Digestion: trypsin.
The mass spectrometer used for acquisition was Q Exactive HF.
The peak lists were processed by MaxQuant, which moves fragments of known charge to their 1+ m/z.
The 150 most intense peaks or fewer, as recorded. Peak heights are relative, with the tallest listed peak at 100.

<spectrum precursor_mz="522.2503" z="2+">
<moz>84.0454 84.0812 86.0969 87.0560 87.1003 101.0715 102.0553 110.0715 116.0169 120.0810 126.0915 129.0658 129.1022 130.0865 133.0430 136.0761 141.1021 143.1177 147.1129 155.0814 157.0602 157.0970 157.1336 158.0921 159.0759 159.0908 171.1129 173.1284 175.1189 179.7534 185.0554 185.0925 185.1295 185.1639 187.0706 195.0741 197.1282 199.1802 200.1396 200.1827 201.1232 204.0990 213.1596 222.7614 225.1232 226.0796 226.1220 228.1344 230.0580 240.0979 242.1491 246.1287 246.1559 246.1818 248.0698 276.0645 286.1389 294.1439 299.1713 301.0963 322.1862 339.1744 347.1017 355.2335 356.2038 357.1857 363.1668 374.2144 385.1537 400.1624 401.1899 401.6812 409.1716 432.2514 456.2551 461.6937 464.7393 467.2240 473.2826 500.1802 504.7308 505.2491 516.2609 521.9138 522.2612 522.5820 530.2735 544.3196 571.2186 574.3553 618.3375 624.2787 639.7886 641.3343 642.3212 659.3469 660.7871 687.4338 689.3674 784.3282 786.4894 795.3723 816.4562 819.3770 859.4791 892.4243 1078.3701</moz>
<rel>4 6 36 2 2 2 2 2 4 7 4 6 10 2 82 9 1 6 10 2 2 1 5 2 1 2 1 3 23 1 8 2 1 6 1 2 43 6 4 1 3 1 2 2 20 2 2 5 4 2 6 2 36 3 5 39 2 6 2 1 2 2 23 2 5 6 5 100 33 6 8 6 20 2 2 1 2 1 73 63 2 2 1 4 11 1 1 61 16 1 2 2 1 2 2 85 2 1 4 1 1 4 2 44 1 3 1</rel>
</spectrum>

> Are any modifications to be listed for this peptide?
Yes, modified as follows: cyclisation to pyroglutamate on the N-terminus and carbamidomethylation on C3.

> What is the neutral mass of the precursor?
Computed: 1042.486 Da. Method: (m/z − 1.00728) × 2.

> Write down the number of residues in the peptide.
A total of 9 residues.

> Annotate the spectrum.
175.12: y1, 246.16: y2, 374.21: y3, 473.28: y4, 544.32: y5, 659.35: y6, 819.38: y7, 225.12: b2, 385.15: b3, 500.18: b4, 571.22: b5, 158.09: y1-NH3, 356.20: y3-H2O, 357.19: y3-NH3, 456.26: y4-NH3, 641.33: y6-H2O, 642.32: y6-NH3, 401.19: y7-H2O++, 401.68: y7-NH3++, 84.05: a1, 197.13: a2, 143.12: internal-AV-CO, 159.08: internal-DA-CO, 171.11: internal-AV, 187.07: internal-DA, 200.14: internal-VQ-CO, 228.13: internal-VQ, 248.07: internal-C[Carbamidomethyl]D-CO, 276.06: internal-C[Carbamidomethyl]D, 286.14: internal-DAV, 299.17: internal-AVQ, 347.10: internal-C[Carbamidomethyl]DA, 86.10: imm. L/I, 101.07: imm. Q, 133.04: imm. C(cam), 87.10: imm. L/I M+1

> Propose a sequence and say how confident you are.
[Gln->pyro-Glu]-QIC[Carbamidomethyl]DAVQAR, probability 99%

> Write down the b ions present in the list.
b2, b3, b4 and b5.